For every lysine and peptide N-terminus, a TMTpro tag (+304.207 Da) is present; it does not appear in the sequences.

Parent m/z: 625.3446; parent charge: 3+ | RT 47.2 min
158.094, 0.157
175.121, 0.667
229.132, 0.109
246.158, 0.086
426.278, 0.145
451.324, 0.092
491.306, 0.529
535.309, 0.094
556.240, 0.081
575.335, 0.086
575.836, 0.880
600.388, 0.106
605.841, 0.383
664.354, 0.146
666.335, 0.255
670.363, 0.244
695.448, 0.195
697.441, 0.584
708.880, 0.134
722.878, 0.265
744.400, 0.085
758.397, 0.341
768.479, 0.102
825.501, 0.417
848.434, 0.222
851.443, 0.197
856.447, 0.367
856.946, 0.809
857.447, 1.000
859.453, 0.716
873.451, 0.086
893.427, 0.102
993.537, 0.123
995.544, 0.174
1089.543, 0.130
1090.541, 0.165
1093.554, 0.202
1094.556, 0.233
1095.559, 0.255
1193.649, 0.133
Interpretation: TEEGGDRGAPGLALAR
Estimated probability: 99%
PTMs: only the fixed ones
Chemical formula: C72[13C]7H133N23[15N]2O27
Theoretical neutral mass: 1872.9978 Da
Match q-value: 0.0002
Protein match: MAP/microtubule affinity-regulating kinase 4 (Mark4, Q8CIP4)
Residues: 371-386
Observed mass: 1873.012 Da
Stretches of unproven order: T1-E2, G4-D6
Fragment annotation: 158.094 y1-NH3, 175.121 y1, 229.132 y2-NH3, 246.158 y2, 491.306 y10 2+, 535.309 b2, 600.388 y6, 605.841 y13 2+, 664.354 b3, 666.335 b11 2+, 670.363 y14 2+, 697.441 y7, 722.878 b12 2+, 758.397 b13 2+, 768.479 y8, 825.501 y9, 893.427 b6, 1193.649 y13-NH3

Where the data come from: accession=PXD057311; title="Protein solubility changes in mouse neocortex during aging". In terms of species, the sample is from Mus musculus. Recorded for this sample: run type: fraction series; material: neocortex; fraction: basic pH fraction 42. Proteins were digested with trypsin. How were the spectra acquired? On Orbitrap Exploris 480, using HCD.